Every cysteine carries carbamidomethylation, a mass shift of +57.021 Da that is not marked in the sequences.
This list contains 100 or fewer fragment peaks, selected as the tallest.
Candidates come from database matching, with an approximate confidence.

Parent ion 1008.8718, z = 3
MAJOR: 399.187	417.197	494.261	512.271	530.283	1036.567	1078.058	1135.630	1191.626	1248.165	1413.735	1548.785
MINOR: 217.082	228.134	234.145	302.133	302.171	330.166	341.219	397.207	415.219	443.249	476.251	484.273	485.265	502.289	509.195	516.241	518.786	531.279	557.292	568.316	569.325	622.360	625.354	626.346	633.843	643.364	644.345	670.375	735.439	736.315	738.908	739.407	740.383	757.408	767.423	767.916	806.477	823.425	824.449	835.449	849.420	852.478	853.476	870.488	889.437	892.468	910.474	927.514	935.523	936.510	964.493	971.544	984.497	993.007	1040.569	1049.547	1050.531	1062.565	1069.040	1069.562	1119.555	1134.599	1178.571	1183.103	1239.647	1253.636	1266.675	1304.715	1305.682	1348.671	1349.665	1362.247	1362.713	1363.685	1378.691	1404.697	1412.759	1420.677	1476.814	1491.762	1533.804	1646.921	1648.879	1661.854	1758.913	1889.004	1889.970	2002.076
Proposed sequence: SITDIINIGIGGSDLGPLMVTEALKPYSK + a sodium ion in place of a proton (+21.982 Da) (site open) (highly likely)
Fragment annotation: int TD at 217.082, int IN at 228.134, y2 at 234.145, int TEA at 302.133, b3 at 302.171, int ITD at 330.166, int IIN at 341.219, y3 at 397.207, b4-H2O at 399.187, int TEAL at 415.219, b4 at 417.197, int ITDI at 443.249, y4-H2O at 476.251, y4 at 494.261, a5 at 502.289, b5-H2O at 512.271, y9++ at 518.786, b5 at 530.283, y10++ at 568.316, y5 at 622.360, b6-H2O at 625.354, y11++ at 633.843, b6 at 643.364, y6 at 735.439, y13++ at 738.908, b7-H2O at 739.407, b7-NH3 at 740.383, b7 at 757.408, y14++ at 767.423, y7 at 806.477, b8-H2O at 852.478, b8-NH3 at 853.476, b8 at 870.488, y16++ at 892.468, b9 at 927.514, y8 at 935.523, y18++ at 964.493, y19-NH3++ at 984.497, y19++ at 993.007, y9 at 1036.567, y20++ at 1049.547, y21-H2O++ at 1069.040, y21++ at 1078.058, y22++ at 1134.599, y10 at 1135.630, y23-NH3++ at 1183.103, y23++ at 1191.626, y24-NH3++ at 1239.647, y24++ at 1248.165, y11 at 1266.675, y25++ at 1304.715, b26-H2O++ at 1305.682, b14 at 1378.691, y27++ at 1412.759, y13 at 1476.814, b15 at 1491.762, b16 at 1548.785, y15 at 1646.921, b18 at 1758.913, b19 at 1889.970

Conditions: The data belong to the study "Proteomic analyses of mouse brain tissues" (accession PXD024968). Material from Mus musculus was analysed. Enzyme used for proteolysis: trypsin. Instrument: Q Exactive HF; fragmentation: HCD.